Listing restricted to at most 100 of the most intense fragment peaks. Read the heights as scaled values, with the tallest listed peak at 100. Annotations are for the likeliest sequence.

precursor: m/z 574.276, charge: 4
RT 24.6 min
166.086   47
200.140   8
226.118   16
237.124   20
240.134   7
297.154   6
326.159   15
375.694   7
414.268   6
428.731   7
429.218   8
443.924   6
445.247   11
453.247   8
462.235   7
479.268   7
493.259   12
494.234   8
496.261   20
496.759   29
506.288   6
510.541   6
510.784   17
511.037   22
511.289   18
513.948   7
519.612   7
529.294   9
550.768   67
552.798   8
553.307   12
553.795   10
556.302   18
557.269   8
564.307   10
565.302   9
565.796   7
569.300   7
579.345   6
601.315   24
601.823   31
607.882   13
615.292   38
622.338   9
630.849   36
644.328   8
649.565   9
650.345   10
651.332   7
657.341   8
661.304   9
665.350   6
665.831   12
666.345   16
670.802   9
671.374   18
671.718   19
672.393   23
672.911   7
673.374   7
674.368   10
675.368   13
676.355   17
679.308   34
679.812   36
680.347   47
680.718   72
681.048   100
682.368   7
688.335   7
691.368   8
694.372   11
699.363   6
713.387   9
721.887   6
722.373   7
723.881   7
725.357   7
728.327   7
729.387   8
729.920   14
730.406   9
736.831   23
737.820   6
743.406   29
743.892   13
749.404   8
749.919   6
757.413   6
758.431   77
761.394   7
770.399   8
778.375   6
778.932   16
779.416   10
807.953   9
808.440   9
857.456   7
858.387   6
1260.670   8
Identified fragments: 166.086 (y1); 428.731 (b7++); 493.259 (b8++); 550.768 (b9++); 579.345 (y5); 615.292 (b10++); 670.802 (b11-H2O++); 676.355 (y6-H2O); 679.812 (b11++); 694.372 (y6); 728.327 (b12-NH3++); 736.831 (b12++); 858.387 (b14++)
Possible sequences:
1) ARRQMVNEDEENQDTAKIF (prob. 99%)
Backbone bonds with an ion: 9 of 18
Protein: Nexilin (NEXN, Q0ZGT2)
Measured neutral mass: 2293.075 Da
Order not shown by the fragments: A1-N7, T15-I18

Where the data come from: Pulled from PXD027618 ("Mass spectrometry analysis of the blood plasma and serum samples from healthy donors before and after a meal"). Sample origin: Homo sapiens. The sample: material: blood serum; clinical group: healthy; extract: endogenous peptides (below 10 kDa ultrafiltrate, C18 desalted). The peptides were not produced by a protease digestion step. Mass spectrometer: Q Exactive HF.